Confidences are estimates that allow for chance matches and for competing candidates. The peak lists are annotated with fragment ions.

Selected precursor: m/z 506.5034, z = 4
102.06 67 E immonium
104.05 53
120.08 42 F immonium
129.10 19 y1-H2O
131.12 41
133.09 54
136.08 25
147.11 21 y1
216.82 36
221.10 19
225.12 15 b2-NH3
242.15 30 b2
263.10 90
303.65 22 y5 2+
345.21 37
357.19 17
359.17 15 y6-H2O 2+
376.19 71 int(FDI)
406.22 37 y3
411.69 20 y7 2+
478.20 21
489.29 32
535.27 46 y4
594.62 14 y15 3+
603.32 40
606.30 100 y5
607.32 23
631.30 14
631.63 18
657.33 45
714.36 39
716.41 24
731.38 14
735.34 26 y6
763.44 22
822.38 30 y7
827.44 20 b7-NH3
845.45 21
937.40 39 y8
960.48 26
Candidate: IQALRFDIEDSEAECRK
Probability correct: 99%
Chemical formula: C85H139N25O30S
Theoretical neutral mass: 2021.9840 Da
Error: +0.2 ppm
Backbone bonds with an ion: 8 of 16
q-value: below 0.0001
Neutral mass: 2021.984 Da

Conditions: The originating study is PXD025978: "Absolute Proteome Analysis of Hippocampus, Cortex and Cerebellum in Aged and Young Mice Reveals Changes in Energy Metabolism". The sample is from Mus musculus. enzyme=trypsin. Instrument: Q Exactive HF, HCD.